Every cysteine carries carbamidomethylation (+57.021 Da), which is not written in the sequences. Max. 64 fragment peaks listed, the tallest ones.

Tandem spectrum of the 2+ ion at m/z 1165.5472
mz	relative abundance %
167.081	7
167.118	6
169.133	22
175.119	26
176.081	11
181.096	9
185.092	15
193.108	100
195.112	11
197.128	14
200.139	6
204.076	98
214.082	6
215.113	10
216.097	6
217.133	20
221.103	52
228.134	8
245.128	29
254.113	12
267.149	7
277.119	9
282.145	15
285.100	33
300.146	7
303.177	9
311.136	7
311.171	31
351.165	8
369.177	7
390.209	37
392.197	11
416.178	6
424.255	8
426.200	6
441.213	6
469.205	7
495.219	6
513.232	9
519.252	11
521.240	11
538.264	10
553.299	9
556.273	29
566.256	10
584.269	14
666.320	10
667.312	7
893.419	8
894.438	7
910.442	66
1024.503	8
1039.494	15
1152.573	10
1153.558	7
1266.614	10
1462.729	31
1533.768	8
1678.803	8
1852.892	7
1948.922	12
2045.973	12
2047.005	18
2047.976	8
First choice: HM[Oxidation]PPSSGSAPVNLEPFFESAGR 0.90; H[Oxidation]MPPSSGSAPVNLEPFFESAGR 0.05
Positional isomers that this scan does not fully resolve.
Modifications: oxidation on M2
Chemical formula: C102H152N28O33S
Error: +0.0 ppm
Cleavage: one end was not made by the enzyme
Explained peaks for the first candidate: {"y1": 175.12, "y2-NH3": 215.11, "int GSA": 216.10, "b2-CH4SO": 221.10, "int PPS": 282.15, "b2": 285.10, "y3": 303.18, "int PVN": 311.17, "int PPSS": 369.18, "y4": 390.21, "int PFF": 392.20, "int PSSGS": 416.18, "int PVNL": 424.26, "int PPSSG": 426.20, "int PPSSGS": 513.23, "y5": 519.25, "int EPFF": 521.24, "int PVNLE": 553.30, "y6": 666.32, "y8-NH3": 893.42, "y8": 910.44, "y10": 1152.57, "y11": 1266.61, "y13": 1462.73, "y14": 1533.77, "y19": 1948.92, "y20": 2045.97}

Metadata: For digestion, trypsin was used. MS2 fragmentation method: HCD.